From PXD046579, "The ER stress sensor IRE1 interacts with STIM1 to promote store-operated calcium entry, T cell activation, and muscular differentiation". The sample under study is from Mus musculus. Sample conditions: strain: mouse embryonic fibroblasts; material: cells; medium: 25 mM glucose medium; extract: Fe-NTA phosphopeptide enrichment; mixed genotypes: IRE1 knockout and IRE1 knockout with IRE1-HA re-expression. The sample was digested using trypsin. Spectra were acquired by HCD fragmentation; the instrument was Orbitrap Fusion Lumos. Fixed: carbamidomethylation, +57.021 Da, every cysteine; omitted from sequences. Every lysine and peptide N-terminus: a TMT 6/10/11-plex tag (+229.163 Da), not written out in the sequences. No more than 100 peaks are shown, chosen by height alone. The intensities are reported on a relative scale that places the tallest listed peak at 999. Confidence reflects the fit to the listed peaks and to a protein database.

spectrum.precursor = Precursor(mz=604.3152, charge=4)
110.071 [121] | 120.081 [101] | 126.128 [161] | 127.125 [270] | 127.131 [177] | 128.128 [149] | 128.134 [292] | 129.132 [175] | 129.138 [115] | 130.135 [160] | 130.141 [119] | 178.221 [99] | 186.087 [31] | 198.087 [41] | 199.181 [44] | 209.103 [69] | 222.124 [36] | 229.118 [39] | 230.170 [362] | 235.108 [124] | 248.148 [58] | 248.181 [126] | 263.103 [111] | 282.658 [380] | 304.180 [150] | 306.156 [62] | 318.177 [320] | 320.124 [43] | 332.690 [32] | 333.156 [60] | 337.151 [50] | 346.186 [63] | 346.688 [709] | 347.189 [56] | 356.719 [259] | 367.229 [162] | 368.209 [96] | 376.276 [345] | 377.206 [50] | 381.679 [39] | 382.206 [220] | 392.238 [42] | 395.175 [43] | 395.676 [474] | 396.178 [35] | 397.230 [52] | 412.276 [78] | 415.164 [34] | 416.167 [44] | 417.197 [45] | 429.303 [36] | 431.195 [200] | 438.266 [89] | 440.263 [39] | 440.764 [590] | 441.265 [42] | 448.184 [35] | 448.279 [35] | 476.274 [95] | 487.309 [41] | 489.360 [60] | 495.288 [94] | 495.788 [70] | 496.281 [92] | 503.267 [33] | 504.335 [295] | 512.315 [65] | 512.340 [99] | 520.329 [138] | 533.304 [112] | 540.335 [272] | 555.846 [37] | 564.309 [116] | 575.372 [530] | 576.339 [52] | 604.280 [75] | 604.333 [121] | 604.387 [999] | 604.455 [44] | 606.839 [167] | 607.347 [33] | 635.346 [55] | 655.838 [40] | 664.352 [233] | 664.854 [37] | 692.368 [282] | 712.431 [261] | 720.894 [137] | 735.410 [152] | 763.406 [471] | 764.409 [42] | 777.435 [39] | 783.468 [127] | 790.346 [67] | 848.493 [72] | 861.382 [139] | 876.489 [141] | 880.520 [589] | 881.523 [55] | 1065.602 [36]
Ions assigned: y1 +K = 376.28, y2 +Q = 504.34, y3 +A = 575.37, y4 +H = 712.43, y4++ = 356.72, y5 +A = 783.47, y5++ = 392.24, y6 +P = 880.52, y6++ = 440.76, y8 +GQ = 1065.60, y8++ = 533.30, y9++ +F = 606.84, y10++ +D = 664.35, y11++ +L = 720.89, y12++ +L = 777.44, b1 +H = 367.23, b2 +A = 438.27, b3 +G = 495.29, b3++ = 248.15, b6 +S(+79.97)AG = 790.35, b6++ = 395.68, b7 +A = 861.38, b7++ = 431.20, y2-NH3 = 487.31, y7-NH3++ = 496.28, y10-NH3++ = 655.84, b4-H3PO4 = 564.31, b4-H3PO4++ = 282.66, b5-H3PO4 = 635.35, b5-H3PO4++ = 318.18, b6-H3PO4 = 692.37, b6-H3PO4++ = 346.69, b7-H3PO4 = 763.41, b7-H3PO4++ = 382.21, b8-H3PO4 = 876.49, int(GQ) = 186.09, int(AH) = 209.10, int(LD) = 229.12, int(DF-CO) = 235.11, int(DF) = 263.10, int(PAH) = 306.16, int(DFG) = 320.12, int(FGQ) = 333.16, int(DFGQ) = 448.18, H immonium = 110.07, F immonium = 120.08, intact tag = 230.17, reporter = 126.13, reporter = 127.13, reporter = 127.13, reporter = 128.13, reporter = 128.13, reporter = 129.13, reporter = 129.14, reporter = 130.14, reporter = 130.14, b6-H3PO4++ isotope = 347.19, b6++ isotope = 396.18, y6++ isotope = 441.27, y10++ isotope = 664.85, b7-H3PO4 isotope = 764.41, y6 isotope = 881.52
Possible peptides:
1. HAGS(+79.97)AGALLDFGQPAHAQK | 0.99
Mods: phosphorylation on S4
Monoisotopic mass: 2413.2309 Da
Mass error: +0.3 ppm
Protein match: Pleckstrin homology domain-containing family G member 3 (Plekhg3, Q4VAC9)
Residues: 499-517
Species: Mus musculus
Neutral mass: 2413.232 Da
Residues whose order the peaks leave open: S4-G6, G12-Q13